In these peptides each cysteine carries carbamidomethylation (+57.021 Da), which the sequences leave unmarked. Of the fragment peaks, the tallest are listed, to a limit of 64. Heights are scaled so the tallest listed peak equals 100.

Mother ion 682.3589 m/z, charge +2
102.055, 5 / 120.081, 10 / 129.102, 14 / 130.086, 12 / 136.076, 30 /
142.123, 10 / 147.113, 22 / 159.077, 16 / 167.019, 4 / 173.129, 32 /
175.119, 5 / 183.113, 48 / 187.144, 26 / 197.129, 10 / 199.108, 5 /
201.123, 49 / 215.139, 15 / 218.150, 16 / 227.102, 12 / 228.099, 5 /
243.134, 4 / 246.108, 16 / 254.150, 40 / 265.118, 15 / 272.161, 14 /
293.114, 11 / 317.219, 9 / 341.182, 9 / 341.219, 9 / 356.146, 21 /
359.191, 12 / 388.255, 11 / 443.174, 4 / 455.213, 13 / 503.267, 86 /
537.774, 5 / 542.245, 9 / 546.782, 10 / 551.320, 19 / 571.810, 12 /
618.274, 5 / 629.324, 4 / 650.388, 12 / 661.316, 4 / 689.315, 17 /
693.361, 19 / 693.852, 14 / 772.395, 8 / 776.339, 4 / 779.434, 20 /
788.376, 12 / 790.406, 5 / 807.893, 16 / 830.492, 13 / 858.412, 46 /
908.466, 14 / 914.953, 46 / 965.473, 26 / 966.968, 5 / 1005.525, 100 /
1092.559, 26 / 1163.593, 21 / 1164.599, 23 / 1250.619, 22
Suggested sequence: ISASPEEVYAVAK, high
PTMs: none
Theoretical neutral mass: 1362.7031 Da
Explained intensity: 69%
Bonds covered: 12 of 12
Taxon: Homo sapiens
Stretches of unproven order: none
Fragment assignments:
102.055 → immonium E
129.102 → y1-H2O
130.086 → y1-NH3
136.076 → immonium Y
147.113 → y1
159.077 → internal SA
173.129 → a2
183.113 → b2-H2O
199.108 → internal PE-CO
201.123 → b2
218.150 → y2
227.102 → internal PE
228.099 → internal SAS-H2O
246.108 → internal SAS
254.150 → b3-H2O
272.161 → b3
317.219 → y3
341.182 → b4-H2O
356.146 → internal PEE
359.191 → b4
388.255 → y4
443.174 → internal SPEE
455.213 → internal PEEV
503.267 → y9²⁺
537.774 → y10-H2O²⁺
546.782 → y10²⁺
551.320 → y5
618.274 → internal PEEVY
650.388 → y6
689.315 → internal PEEVYA
779.434 → y7
908.466 → y8
1005.525 → y9
1092.559 → y10
1163.593 → y11
1164.599 → y11 M+1
1250.619 → y12

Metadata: The analysed material came from Homo sapiens. Sample details: method: Q Exactive, LC-MS/MS. The data were collected using HCD fragmentation.